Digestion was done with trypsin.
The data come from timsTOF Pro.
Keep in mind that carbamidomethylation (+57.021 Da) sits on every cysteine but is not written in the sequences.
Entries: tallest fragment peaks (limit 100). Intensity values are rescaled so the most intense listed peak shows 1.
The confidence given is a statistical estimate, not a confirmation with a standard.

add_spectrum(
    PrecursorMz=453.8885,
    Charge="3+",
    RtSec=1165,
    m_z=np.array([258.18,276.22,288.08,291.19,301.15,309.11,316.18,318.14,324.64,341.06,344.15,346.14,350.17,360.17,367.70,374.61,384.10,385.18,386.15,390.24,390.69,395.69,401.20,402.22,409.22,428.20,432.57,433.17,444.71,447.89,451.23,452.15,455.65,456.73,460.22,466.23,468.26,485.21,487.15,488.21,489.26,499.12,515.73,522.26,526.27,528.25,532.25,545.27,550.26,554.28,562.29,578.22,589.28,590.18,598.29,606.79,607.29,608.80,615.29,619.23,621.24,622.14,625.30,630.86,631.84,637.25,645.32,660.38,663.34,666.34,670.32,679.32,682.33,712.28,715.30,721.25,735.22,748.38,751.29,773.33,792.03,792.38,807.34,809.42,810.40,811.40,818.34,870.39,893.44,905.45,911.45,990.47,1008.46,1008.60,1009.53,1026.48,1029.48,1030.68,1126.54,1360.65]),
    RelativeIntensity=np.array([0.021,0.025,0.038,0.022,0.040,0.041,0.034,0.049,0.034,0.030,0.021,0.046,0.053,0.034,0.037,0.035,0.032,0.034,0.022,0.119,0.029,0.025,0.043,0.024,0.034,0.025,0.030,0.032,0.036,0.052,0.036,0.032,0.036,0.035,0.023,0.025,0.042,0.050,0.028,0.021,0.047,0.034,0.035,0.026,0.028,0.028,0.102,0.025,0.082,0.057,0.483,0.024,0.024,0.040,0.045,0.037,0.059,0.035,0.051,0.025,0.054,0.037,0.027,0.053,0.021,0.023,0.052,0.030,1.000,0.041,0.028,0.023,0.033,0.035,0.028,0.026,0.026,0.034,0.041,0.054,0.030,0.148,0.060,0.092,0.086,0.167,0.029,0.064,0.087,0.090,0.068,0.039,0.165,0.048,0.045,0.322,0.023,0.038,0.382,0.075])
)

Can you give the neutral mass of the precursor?
1358.644 Da, which is the difference m/z − 1.00728 multiplied by 3.

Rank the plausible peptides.
FSVDTFTGDDKK (99%)

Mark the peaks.
y3 (390.24), y5 (562.29), y6 (663.34), y7 (810.40), y8 (911.45), y9 (1026.48), y11++ (606.79), b5 (550.26), y2-NH3 (258.18), y5-NH3 (545.27), y6-H2O (645.32), y7-H2O (792.38), y8-H2O (893.44), y9-H2O (1008.46), y10-H2O++ (554.28), y11-NH3++ (598.29), b5-H2O (532.25), b6-H2O (679.32), a5 (522.26), prec-H2O+++ (447.89)

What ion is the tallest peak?
m/z 663.34 is identified as y6, representing the last 6 residues (TGDDKK), charge 1+.